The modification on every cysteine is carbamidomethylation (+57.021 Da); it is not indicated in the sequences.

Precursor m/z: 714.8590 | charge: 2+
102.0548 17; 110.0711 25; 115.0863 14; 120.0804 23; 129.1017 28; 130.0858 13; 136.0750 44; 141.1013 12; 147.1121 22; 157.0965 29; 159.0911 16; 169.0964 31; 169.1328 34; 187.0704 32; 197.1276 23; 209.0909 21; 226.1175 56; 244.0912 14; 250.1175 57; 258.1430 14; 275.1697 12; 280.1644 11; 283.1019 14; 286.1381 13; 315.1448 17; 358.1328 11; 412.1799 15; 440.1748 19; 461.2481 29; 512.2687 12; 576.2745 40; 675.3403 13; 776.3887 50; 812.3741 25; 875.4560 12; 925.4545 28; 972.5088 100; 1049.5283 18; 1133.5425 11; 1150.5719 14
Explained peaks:
y1 +K	147.1121
y2 +Q	275.1697
y3 +W	461.2481
y4 +D	576.2745
y5 +V	675.3403
y6 +T	776.3887
y7 +V	875.4560
y8 +P	972.5088
b2 +VG	157.0965
b3 +E	286.1381
y1-NH3	130.0858
b5-NH3	440.1748
a2	129.1017
a3	258.1430
int. PV-CO	169.1328
int. GE	187.0704
int. PV	197.1276
int. GEG	244.0912
int. WQ	315.1448
int. GEGN	358.1328
int. PVTVD	512.2687
immonium E	102.0548
immonium W	159.0911
Putative peptide: VGEGNPVTVDWQK
Estimated confidence: 99%
Precursor mass error: -0.7 ppm
Intensity explained: 58%
Cleavages seen: 10 of 12
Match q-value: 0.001
Measured neutral mass: 1427.703 Da
Order not shown by the fragments: V1-G2, G4-N5

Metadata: Cleavage enzyme: trypsin. Which instrument? Q Exactive. The software merged each recognised isotope cluster into one peak at charge 1.